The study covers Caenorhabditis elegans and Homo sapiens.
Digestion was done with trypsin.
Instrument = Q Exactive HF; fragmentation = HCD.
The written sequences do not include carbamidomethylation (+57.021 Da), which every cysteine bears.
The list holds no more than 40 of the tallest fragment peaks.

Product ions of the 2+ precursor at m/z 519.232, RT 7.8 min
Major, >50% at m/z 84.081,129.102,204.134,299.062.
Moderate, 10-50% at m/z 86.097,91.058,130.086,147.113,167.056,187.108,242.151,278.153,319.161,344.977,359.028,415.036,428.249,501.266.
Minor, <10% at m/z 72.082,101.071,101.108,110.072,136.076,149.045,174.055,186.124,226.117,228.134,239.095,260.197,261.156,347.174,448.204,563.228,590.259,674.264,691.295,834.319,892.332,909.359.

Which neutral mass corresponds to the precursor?
1036.449 Da. Working: subtract the proton mass 1.00728 from the m/z, then multiply by 2.

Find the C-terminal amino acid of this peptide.
Lysine (K).

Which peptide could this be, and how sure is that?
KW(+31.99)QDEDGK (0.90)

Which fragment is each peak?
84.081 -> imm. K-NH3 | 101.071 -> imm. Q | 101.108 -> a1 | 129.102 -> y1-H2O | 130.086 -> y1-NH3 | 147.113 -> y1 | 186.124 -> y2-H2O | 187.108 -> y2-NH3 | 204.134 -> y2 | 319.161 -> y3 | 347.174 -> b2 | 448.204 -> y4 | 563.228 -> y5 | 590.259 -> b4 | 674.264 -> y6-NH3 | 691.295 -> y6 | 834.319 -> b6 | 892.332 -> y7-NH3 | 909.359 -> y7

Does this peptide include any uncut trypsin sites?
1 skipped, after K1.

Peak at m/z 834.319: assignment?
That peak, m/z 834.319, is b6: the first 6 residues (KWQDED), charge 1+.

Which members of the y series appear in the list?
y1, y2, y3, y4, y5, y6 and y7.